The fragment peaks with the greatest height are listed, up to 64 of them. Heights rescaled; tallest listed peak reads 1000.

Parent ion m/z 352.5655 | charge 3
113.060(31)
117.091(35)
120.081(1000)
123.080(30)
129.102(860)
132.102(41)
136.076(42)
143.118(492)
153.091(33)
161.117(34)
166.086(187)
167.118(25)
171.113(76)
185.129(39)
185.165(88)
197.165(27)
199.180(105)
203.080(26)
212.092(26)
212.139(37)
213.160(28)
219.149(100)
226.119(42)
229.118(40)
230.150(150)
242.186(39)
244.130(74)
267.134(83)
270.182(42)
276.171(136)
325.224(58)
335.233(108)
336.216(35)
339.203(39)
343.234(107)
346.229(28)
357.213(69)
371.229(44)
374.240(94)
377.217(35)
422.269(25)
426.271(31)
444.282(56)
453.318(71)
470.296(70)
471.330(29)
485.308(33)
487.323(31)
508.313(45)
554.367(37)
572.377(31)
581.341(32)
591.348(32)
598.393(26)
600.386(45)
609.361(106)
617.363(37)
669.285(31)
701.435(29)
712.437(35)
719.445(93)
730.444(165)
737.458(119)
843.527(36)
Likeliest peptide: VLLDKIKNL (probable, 90%)
Molecular formula: C49H90N12O13; Calculated mass: 1054.6750 Da; Residues the ladder does not order: V1-L2, D4-K5, K7-N8
Identified fragments:
730.444 y6
374.240 y3
185.165 a2
470.296 y4-NH3
357.213 y3-NH3
132.102 y1
229.118 y2-NH3
843.527 y7
712.437 y6-H2O
487.323 y4
213.160 b2
598.393 y5-NH3
422.269 y7 2+

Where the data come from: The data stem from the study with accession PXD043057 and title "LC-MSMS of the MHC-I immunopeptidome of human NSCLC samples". Origin (species): Homo sapiens. Conditions of this sample: material: lung tumor tissue; clinical group: non-small cell lung carcinoma; extract: MHC class I immunoprecipitation (W6/32), eluted peptides. Peptides analyzed as is, no protease digest. Instrument | orbitrap.